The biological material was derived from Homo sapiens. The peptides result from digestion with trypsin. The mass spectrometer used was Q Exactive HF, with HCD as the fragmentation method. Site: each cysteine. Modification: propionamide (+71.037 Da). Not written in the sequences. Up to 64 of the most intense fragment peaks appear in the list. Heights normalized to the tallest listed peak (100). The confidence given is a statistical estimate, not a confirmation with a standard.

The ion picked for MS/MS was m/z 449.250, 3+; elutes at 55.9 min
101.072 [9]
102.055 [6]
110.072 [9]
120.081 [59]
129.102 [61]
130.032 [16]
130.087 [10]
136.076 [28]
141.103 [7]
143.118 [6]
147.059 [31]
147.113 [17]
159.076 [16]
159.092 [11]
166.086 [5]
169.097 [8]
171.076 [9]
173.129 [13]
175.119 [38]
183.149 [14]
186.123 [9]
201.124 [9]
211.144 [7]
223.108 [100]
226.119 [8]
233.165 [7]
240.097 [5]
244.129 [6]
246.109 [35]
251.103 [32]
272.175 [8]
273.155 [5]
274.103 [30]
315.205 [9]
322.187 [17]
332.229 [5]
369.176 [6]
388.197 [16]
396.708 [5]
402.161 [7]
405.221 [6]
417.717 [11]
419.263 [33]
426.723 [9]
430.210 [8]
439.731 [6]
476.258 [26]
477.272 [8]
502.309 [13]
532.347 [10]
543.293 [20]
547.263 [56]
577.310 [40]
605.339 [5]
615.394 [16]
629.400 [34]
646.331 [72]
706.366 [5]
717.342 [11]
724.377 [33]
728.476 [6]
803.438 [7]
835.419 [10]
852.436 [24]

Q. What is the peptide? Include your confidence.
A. DKWLCPLSGKK
Est. probability: 0.99

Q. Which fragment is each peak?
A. y1-18 (129.102) | y1-17 (130.087) | y1 (147.113) | immonium W (159.092) | b2-18 (226.119) | b2 (244.129) | y6^2 (315.205) | y3 (332.229) | y4 (419.263) | b3 (430.210) | y5 (532.347) | b4 (543.293) | y6 (629.400) | b5 (717.342)

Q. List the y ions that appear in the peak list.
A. y1, y3, y4, y5 and y6.

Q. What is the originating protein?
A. Serrate RNA effector molecule homolog (SRRT, Q9BXP5), residues 711 to 721.

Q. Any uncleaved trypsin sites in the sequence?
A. The count is 2, after K2 and K10.